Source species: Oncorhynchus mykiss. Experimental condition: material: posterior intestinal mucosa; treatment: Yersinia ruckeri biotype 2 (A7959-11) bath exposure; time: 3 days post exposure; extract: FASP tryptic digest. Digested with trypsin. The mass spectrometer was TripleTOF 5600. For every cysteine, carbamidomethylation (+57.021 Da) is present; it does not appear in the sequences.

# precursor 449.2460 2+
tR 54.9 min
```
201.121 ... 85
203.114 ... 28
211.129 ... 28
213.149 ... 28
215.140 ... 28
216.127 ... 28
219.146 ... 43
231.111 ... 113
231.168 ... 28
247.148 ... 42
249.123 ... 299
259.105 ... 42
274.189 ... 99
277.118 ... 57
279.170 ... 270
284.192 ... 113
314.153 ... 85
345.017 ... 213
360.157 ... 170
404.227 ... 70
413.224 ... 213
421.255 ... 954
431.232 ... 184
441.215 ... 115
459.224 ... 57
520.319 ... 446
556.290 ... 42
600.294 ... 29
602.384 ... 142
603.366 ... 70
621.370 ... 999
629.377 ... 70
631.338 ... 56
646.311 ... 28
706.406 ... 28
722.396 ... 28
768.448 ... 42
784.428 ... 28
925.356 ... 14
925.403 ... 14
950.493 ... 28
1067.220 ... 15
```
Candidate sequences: {"EFTVFVR": 0.99}
Intensity explained: 62% | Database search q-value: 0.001
Marked peaks:
- 201.121: int TV
- 249.123: a2
- 259.105: b2-H2O
- 274.189: y2
- 277.118: b2
- 360.157: b3-H2O
- 404.227: y3-NH3
- 421.255: y3
- 459.224: b4-H2O
- 520.319: y4
- 603.366: y5-H2O
- 621.370: y5
- 768.448: y6